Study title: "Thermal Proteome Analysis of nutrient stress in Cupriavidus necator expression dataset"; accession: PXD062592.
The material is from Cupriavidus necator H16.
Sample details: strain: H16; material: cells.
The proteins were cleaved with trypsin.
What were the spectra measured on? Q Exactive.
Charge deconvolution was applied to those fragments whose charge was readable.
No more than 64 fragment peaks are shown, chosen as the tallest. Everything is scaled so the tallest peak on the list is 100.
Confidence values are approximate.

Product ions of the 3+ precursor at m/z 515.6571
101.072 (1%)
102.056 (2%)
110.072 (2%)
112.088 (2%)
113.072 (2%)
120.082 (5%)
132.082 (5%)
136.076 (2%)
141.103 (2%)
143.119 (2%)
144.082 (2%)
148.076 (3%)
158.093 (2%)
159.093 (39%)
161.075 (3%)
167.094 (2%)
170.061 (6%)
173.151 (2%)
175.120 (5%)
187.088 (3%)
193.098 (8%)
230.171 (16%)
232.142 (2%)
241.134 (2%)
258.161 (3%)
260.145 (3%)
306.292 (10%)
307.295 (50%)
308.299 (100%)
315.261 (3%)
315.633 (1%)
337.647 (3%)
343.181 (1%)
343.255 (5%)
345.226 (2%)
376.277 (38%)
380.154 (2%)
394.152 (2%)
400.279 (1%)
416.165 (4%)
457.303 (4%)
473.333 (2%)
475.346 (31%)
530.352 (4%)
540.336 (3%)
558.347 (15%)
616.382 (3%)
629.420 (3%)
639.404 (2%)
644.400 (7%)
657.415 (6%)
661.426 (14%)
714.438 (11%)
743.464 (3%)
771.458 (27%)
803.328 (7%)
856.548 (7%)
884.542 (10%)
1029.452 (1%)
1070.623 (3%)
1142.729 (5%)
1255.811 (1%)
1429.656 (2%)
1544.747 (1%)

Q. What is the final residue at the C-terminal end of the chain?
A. K (lysine).

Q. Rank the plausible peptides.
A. [+229.1629]-IGGTVGGLWVK[+229.1629] [0.99]

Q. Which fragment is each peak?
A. 159.093 (immonium W) | 230.171 (intact tag) | 315.261 (a1) | 343.255 (b1) | 376.277 (y1) | 400.279 (b2) | 457.303 (b3) | 475.346 (y2) | 530.352 (a4) | 540.336 (b4-H2O) | 558.347 (b4) | 629.420 (a5) | 639.404 (b5-H2O) | 644.400 (y3-NH3) | 657.415 (b5) | 661.426 (y3) | 714.438 (b6) | 743.464 (a7) | 771.458 (b7) | 856.548 (a8) | 884.542 (b8) | 1070.623 (b9)

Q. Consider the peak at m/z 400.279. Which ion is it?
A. m/z 400.279 is due to b2, that is, the first 2 residues (IG), charge 1+.